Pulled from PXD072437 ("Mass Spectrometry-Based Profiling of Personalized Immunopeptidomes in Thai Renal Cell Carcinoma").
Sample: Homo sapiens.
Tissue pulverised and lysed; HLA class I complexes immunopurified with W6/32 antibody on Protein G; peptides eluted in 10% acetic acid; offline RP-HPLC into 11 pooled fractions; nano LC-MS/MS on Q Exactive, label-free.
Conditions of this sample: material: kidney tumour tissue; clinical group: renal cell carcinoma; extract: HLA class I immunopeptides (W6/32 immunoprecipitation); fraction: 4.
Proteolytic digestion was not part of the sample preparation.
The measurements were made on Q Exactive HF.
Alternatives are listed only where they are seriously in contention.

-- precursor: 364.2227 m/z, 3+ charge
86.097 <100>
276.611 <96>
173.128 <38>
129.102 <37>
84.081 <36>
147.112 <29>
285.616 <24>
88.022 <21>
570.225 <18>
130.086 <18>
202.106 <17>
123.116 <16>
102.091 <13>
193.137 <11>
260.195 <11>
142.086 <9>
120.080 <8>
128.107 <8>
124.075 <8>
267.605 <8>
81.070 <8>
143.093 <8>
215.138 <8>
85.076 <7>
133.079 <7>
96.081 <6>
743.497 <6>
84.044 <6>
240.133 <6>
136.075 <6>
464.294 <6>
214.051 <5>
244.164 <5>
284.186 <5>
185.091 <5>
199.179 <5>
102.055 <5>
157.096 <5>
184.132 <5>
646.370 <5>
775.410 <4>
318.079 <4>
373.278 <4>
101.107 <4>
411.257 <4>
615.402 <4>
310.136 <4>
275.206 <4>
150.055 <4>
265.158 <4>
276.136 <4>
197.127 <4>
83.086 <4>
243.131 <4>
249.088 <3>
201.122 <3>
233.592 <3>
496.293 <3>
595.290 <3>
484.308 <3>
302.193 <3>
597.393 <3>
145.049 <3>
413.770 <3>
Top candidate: VTM[Oxidation]KEILLK, near certain
Molecular formula: C49H91N11O14S; Calculated monoisotopic mass: 1089.6468 Da; Share of listed intensity explained: 43%; Backbone bonds with an ion: 7 of 8; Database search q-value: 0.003; Precursor neutral mass: 1089.646 Da
Fragment ions:
* 84.04 = Imm-E-H2O
* 84.08 = Imm-K-NH3
* 86.10 = Imm-L/I
* 101.11 = Imm-K
* 102.06 = Imm-E
* 129.10 = y1-H2O
* 130.09 = y1-NH3
* 147.11 = y1
* 173.13 = a2
* 201.12 = b2
* 260.20 = y2
* 373.28 = y3
* 464.29 = y8-CH4SO(2+)
* 484.31 = internal KEIL
* 496.29 = y8(2+)
* 597.39 = y5-H2O
* 615.40 = y5
* 743.50 = y6